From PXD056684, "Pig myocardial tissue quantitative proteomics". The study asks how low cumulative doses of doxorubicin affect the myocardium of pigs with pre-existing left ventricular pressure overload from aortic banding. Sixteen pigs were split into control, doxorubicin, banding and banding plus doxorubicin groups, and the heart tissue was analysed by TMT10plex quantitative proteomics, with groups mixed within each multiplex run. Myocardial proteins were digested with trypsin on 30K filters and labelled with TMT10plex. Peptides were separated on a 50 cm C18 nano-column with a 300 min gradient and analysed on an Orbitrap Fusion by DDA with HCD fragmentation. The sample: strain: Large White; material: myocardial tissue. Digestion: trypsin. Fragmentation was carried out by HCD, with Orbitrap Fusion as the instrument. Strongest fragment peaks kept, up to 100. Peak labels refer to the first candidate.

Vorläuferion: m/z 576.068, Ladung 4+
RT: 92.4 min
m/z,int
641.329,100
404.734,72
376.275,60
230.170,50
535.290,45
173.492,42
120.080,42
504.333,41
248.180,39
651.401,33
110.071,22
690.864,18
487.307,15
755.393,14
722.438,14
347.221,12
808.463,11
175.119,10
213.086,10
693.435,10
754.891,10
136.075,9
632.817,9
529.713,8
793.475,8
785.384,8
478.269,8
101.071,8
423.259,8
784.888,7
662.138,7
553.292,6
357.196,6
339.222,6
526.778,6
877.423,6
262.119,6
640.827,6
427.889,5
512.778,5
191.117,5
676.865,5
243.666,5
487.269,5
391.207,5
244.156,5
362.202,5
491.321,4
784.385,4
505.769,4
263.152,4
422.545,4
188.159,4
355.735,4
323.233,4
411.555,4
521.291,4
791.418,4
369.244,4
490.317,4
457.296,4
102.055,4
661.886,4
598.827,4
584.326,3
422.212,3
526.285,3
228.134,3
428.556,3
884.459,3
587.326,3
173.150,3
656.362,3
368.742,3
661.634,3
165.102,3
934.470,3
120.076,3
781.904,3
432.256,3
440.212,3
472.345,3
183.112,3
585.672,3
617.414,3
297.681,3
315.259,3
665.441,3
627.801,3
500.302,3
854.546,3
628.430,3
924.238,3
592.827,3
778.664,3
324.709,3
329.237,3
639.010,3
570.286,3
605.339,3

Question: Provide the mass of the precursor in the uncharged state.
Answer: Computed: 2300.243 Da. Method: (m/z − 1.00728) × 4.

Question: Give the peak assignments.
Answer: {"imm. Q": 101.071, "imm. H": 110.071, "imm. F": 120.080, "internal-PD": 213.086, "internal-VQ": 228.134, "cleaved tag": 230.170, "y2-NH3++": 244.156, "internal-FN": 262.119, "b4++": 347.221, "b7+++": 357.196, "y1": 376.275, "b5++": 404.734, "b9+++": 427.889, "internal-PDVQ": 440.212, "b6++": 478.269, "y2-NH3": 487.307, "y2": 504.333, "b7-H2O++": 526.285, "b7-NH3++": 526.778, "b7++": 535.290, "b9-NH3++": 632.817, "b9++": 641.329, "y3": 651.401, "a4": 665.441, "b10++": 690.864, "b4": 693.435, "y4": 722.438, "b11++": 754.891, "b11++ iso1": 755.393, "b12-NH3++": 781.904, "y5": 793.475, "b5": 808.463}

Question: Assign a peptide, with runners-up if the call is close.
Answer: [+229.1629]-RLGHDFNPDVQAAFQK[+229.1629]
Confidence: 99%

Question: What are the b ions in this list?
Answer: b4, b5, b6, b7, b9, b10 and b11.

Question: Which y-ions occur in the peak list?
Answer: y1, y2, y3, y4 and y5.

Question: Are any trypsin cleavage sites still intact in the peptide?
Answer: The peptide has 1, after R1.

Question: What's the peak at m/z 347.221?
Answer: m/z 347.221 corresponds to b4++, i.e. the first 4 residues (RLGH), charge 2+.